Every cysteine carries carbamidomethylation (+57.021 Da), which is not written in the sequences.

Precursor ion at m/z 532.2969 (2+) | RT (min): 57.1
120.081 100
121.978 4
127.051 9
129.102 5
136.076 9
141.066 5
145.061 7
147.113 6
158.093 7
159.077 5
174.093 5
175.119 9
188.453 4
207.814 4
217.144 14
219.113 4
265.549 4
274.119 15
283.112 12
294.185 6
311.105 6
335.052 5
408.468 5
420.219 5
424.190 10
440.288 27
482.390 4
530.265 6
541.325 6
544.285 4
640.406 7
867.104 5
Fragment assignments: [(440.288, "y4"), (283.112, "a2"), (424.190, "b3"), (136.076, "immonium Y"), (640.406, "y6"), (541.325, "y5"), (147.113, "y1"), (311.105, "b2"), (129.102, "y1-H2O")]
Sequence: M[Oxidation]YLVTPPVK, very strong, 99%
Formula: C50H82N10O13S
Theoretical neutral mass: 1062.5784 Da
Matched intensity: 27%
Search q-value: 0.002
Protein's organism: Aspergillus fumigatus
Neutral mass: 1062.579 Da
Order not shown by the fragments: M1-Y2, P6-V8

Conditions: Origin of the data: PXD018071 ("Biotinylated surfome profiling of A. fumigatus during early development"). The sample was taken from Aspergillus fumigatus CEA10. Conditions of this sample: strain: CEA10; extract: SDS buffer extract. Enzymatic digestion was performed using trypsin. Instrument | Q Exactive HF.